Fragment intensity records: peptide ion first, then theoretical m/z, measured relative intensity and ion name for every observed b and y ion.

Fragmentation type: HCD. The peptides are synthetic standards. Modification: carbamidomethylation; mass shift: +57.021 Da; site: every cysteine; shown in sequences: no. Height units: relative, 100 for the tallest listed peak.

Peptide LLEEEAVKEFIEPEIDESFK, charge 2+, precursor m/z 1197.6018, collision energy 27
147.113   6.6 [y1]
227.175   6.4 [b2]
294.181   11.6 [y2]
356.218   4.6 [b3]
381.213   20.8 [y3]
485.261   9.1 [b4]
510.256   27.7 [y4]
614.303   11.1 [b5]
625.283   22.4 [y5]
685.340   48.4 [b6]
738.367   12.1 [y6]
784.409   51.9 [b7]
805.901   4.3 [y13(2+)]
855.435   4.2 [y14(2+)]
890.954   4.1 [y15(2+)]
912.504   7.1 [b8]
955.475   6.6 [y16(2+)]
964.462   100.0 [y8]
1019.996   11.7 [y17(2+)]
1041.546   40.2 [b9]
1084.518   14.0 [y18(2+)]
1093.505   49.9 [y9]
1188.615   37.5 [b10]
1206.589   25.9 [y10]
1301.699   30.2 [b11]
1353.657   37.9 [y11]
1430.741   33.7 [b12]
1482.700   37.3 [y12]
1610.795   31.7 [y13]
1709.863   6.8 [y14]
1780.900   5.2 [y15]

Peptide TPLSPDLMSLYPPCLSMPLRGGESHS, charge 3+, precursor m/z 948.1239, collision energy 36
199.108   49.4 [b2]
230.095   10.3 [y4(2+)]
243.109   23.0 [y2]
312.192   34.7 [b3]
330.141   14.5 [y3]
399.224   50.8 [b4]
470.236   5.5 [y9(2+)]
573.226   10.7 [y6]
579.272   4.9 [y11(2+)]
611.304   17.5 [b6]
715.829   7.0 [y13(2+)]
724.388   14.7 [b7]
729.327   6.7 [y7]
764.356   40.2 [y14(2+)]
812.882   100.0 [y15(2+)]
842.411   6.0 [y8]
855.428   8.0 [b8]
894.414   4.8 [y16(2+)]
939.464   62.0 [y9]
942.460   10.2 [b9]
1055.544   8.1 [b10]
1070.505   23.2 [y10]
1157.537   39.6 [y11]
1218.608   2.7 [b11]
1270.621   22.4 [y12]
1430.651   14.5 [y13]
1527.704   45.2 [y14]
1624.757   70.2 [y15]
1787.820   8.1 [y16]
1900.904   2.8 [y17]

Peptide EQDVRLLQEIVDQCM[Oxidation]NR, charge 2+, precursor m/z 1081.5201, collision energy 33
175.119   10.3 [y1]
289.162   5.4 [y2]
373.135   1.7 [b3]
596.228   2.0 [y4]
628.305   9.2 [b5]
724.286   53.7 [y5]
741.389   1.4 [b6]
839.313   4.7 [y6]
845.922   6.1 [y13(2+)]
854.473   6.1 [b7]
895.456   100.0 [y14(2+)]
952.969   1.8 [y15(2+)]
982.532   6.5 [b8]
1016.999   11.1 [y16(2+)]
1051.466   4.8 [y8]
1111.574   10.5 [b9]
1180.509   2.4 [y9]
1224.658   6.2 [b10]
1308.567   2.1 [y10]
1323.727   7.3 [b11]
1438.754   47.0 [b12]
1566.812   1.7 [b13]

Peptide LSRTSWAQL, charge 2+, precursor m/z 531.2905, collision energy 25
132.102   16.1 [y1]
201.123   2.3 [b2]
260.160   27.2 [y2]
331.198   6.8 [y3]
357.224   5.6 [b3]
366.195   6.7 [b6(2+)]
401.714   28.4 [b7(2+)]
458.272   2.8 [b4]
465.743   50.3 [b8(2+)]
474.749   0.6 [y8(2+)]
517.277   1.5 [y4]
545.304   9.5 [b5]
705.357   1.0 [y6]
731.383   51.9 [b6]
802.421   100.0 [b7]
861.458   1.9 [y7]
930.479   34.5 [b8]
948.490   4.0 [y8]

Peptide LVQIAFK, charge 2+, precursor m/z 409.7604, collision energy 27
147.113   11.9 [y1]
213.160   33.3 [b2]
294.181   22.1 [y2]
303.684   2.0 [y5(2+)]
341.218   10.8 [b3]
353.218   3.3 [y6(2+)]
365.218   30.4 [y3]
454.302   1.1 [b4]
478.302   26.0 [y4]
525.340   1.0 [b5]
606.361   100.0 [y5]
705.429   40.6 [y6]

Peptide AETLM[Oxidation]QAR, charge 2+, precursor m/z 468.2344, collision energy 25
175.119   9.1 [y1]
201.087   62.0 [b2]
246.156   9.3 [y2]
261.129   5.0 [y4(2+)]
302.135   21.3 [b3]
317.671   9.4 [y5(2+)]
368.195   43.1 [y6(2+)]
374.215   21.2 [y3]
415.219   1.9 [b4]
432.716   3.7 [y7(2+)]
521.250   63.0 [y4]
562.254   1.3 [b5]
634.334   35.6 [y5]
735.382   100.0 [y6]
761.350   0.8 [b7]
864.424   3.2 [y7]

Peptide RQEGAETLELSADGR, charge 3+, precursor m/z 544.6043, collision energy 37
175.119   25.0 [y1]
232.140   93.1 [y2]
285.167   3.8 [b2]
347.167   19.8 [y3]
386.683   8.8 [b7(2+)]
414.210   10.5 [b3]
418.204   30.4 [y4]
443.225   3.8 [b8(2+)]
471.231   9.7 [b4]
505.237   100.0 [y5]
542.268   34.2 [b5]
618.321   66.0 [y6]
643.323   13.3 [b12(2+)]
671.311   51.9 [b6]
729.347   18.9 [b14(2+)]
747.363   57.5 [y7]
772.358   65.9 [b7]
860.447   9.9 [y8]
885.442   21.3 [b8]
1014.485   36.1 [b9]

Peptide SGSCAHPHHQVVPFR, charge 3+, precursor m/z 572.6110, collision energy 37
145.061   78.7 [b2]
175.119   82.4 [y1]
232.093   28.2 [b3]
419.240   99.1 [y3]
441.751   84.7 [y7(2+)]
510.280   39.3 [y8(2+)]
518.309   64.9 [y4]
550.228   18.0 [b10(2+)]
558.807   39.5 [y9(2+)]
600.219   24.4 [b6]
617.377   100.0 [y5]
649.296   42.7 [b12(2+)]
745.436   90.4 [y6]
786.386   19.6 [y13(2+)]
834.331   18.8 [b8]
882.494   85.9 [y7]
971.390   24.7 [b9]
1116.606   64.4 [y9]

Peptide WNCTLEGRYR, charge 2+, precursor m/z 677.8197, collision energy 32
175.119   100.0 [y1]
301.130   54.7 [b2]
338.182   23.0 [y2]
397.219   14.9 [y6(2+)]
461.160   17.0 [b3]
527.759   45.2 [y8(2+)]
551.305   67.3 [y4]
584.780   65.9 [y9(2+)]
590.764   12.3 [b9(2+)]
680.347   19.2 [y5]
793.432   22.9 [y6]
894.479   24.1 [y7]
1017.457   17.0 [b8]
1054.510   26.6 [y8]
1180.520   17.8 [b9]

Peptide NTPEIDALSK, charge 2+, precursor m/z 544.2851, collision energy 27
147.113   1.5 [y1]
216.098   23.4 [b2]
234.145   3.0 [y2]
313.151   0.1 [b3]
347.229   0.8 [y3]
418.266   3.2 [y4]
436.740   100.0 [y8(2+)]
487.264   4.6 [y9(2+)]
533.293   4.0 [y5]
555.277   0.1 [b5]
646.377   7.4 [y6]
775.420   5.7 [y7]
872.472   64.6 [y8]
973.520   0.1 [y9]

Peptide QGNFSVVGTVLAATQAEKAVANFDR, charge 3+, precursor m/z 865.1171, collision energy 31
175.119   33.2 [y1]
186.087   18.2 [b2]
300.130   26.8 [b3]
551.257   7.4 [y4]
622.294   13.9 [y5]
633.299   5.3 [b6]
675.344   16.1 [y12(2+)]
710.863   7.1 [y13(2+)]
721.363   17.3 [y6]
746.381   22.9 [y14(2+)]
792.400   31.0 [y7]
802.923   27.2 [y15(2+)]
852.457   15.6 [y16(2+)]
902.981   14.0 [y17(2+)]
920.495   24.0 [y8]
931.492   100.0 [y18(2+)]
981.026   74.1 [y19(2+)]
1030.560   46.4 [y20(2+)]
1049.537   9.6 [y9]
1074.076   37.9 [y21(2+)]
1120.575   22.7 [y10]
1147.611   13.6 [y22(2+)]
1204.632   9.2 [y23(2+)]
1248.633   13.9 [y11]
1349.681   17.0 [y12]
1420.718   12.6 [y13]
1491.755   10.6 [y14]
1604.839   9.4 [y15]

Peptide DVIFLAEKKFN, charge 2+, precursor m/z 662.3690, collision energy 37
133.061   10.0 [y1]
215.103   100.0 [b2]
280.129   8.6 [y2]
328.187   66.5 [b3]
368.703   5.0 [y6(2+)]
408.224   30.9 [y3]
425.245   8.3 [y7(2+)]
475.255   10.9 [b4]
498.779   9.4 [y8(2+)]
536.319   21.2 [y4]
555.321   3.7 [y9(2+)]
588.339   2.0 [b5]
659.376   1.1 [b6]
665.362   11.2 [y5]
736.399   27.5 [y6]
849.483   14.8 [y7]
996.551   10.9 [y8]
1109.635   2.5 [y9]

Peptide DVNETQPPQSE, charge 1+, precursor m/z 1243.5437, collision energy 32
148.060   0.8 [y1]
215.103   1.1 [b2]
235.092   0.2 [y2]
329.146   2.2 [b3]
363.151   1.2 [y3]
458.188   2.1 [b4]
460.204   12.6 [y4]
557.257   100.0 [y5]
559.236   1.1 [b5]
685.315   0.3 [y6]
687.294   0.6 [b6]
784.347   0.8 [b7]
881.400   0.2 [b8]
1009.458   0.3 [b9]
1096.491   0.2 [b10]

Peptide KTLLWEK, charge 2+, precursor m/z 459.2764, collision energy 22
147.113   16.1 [y1]
230.150   6.1 [b2]
276.155   6.2 [y2]
343.234   2.1 [b3]
456.318   5.5 [b4]
462.235   12.1 [y3]
575.319   10.9 [y4]
642.397   4.8 [b5]
688.403   37.8 [y5]
771.440   26.3 [b6]
789.451   100.0 [y6]